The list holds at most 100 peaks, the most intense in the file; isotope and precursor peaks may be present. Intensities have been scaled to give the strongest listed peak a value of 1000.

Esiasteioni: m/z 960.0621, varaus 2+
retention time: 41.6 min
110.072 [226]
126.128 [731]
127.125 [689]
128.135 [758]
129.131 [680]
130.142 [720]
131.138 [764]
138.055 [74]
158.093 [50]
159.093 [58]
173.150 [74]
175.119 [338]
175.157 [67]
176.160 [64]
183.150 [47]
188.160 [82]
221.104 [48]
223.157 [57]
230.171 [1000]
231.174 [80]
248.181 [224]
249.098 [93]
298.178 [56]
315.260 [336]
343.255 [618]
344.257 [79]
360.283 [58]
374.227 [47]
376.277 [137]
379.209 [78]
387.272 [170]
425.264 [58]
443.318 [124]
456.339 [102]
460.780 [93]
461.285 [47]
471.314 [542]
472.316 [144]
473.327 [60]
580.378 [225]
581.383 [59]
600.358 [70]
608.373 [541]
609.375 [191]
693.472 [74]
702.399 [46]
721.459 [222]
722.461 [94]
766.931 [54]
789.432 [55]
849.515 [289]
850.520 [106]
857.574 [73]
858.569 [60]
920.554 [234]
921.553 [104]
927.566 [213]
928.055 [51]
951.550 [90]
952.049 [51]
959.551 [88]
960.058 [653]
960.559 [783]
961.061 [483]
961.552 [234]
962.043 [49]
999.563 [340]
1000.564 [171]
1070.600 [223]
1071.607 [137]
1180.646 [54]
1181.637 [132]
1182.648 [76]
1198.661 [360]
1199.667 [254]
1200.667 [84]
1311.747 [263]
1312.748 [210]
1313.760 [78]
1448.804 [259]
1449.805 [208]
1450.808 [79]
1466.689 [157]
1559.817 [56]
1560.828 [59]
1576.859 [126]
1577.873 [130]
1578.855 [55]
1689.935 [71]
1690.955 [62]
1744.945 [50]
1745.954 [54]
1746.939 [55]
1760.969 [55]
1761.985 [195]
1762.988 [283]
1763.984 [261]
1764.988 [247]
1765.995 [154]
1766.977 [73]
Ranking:
1. (tmt)-LQHIQAPLSWELVR	0.99
Elemental formula: C86[13C]4H144N23[15N]O22 | Calculated monoisotopic mass: 1918.0992 Da | Share of listed intensity explained: 79% | Backbone bonds with an ion: 10 of 13 | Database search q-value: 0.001 | Organism: Homo sapiens | Observed mass: 1918.110 Da | Order not shown by the fragments: P7-L8, W10-E11, L12-V13
Peak assignments:
175.119	y1+
387.272	y3+
702.399	y5+
789.432	y6+
999.563	y8+
1070.600	y9+
1198.661	y10+
1311.747	y11+
1448.804	y12+
1576.859	y13+
343.255	b1+
471.314	b2+
608.373	b3+
721.459	b4+
849.515	b5+
920.554	b6+
766.931	b11++
158.093	y1-NH3+
1180.646	y10-H2O+
1181.637	y10-NH3+
600.358	b9-H2O++
315.260	a1+
443.318	a2+
580.378	a3+
951.550	precursor-NH3++
960.058	precursor++
298.178	internal PLS
379.209	internal QHI
110.072	immonium H
159.093	immonium W
230.171	cleaved tag
126.128	tag reporter
127.125	tag reporter
128.135	tag reporter
129.131	tag reporter
130.142	tag reporter
131.138	tag reporter
231.174	cleaved tag isotope
344.257	b1+ isotope
472.316	b2+ isotope
581.383	a3+ isotope
609.375	b3+ isotope
722.461	b4+ isotope
850.520	b5+ isotope
921.553	b6+ isotope
952.049	precursor-NH3++ isotope
960.559	precursor++ isotope
961.061	precursor++ 2nd isotope
1000.564	y8+ isotope
1071.607	y9+ isotope
1182.648	y10-NH3+ isotope
1199.667	y10+ isotope
1200.667	y10+ 2nd isotope
1312.748	y11+ isotope
1313.760	y11+ 2nd isotope
1449.805	y12+ isotope
1450.808	y12+ 2nd isotope
1577.873	y13+ isotope

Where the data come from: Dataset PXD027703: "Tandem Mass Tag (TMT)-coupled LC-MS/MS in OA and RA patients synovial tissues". The biological source of the sample is Homo sapiens. Conditions of this sample: run type: fraction series; material: synovial tissue; mixed groups: rheumatoid arthritis pools and osteoarthritis pools; extract: high pH reversed-phase peptide fraction. Enzymatic digestion was performed using trypsin. Peptides were fragmented with HCD and the spectra were recorded on Q Exactive.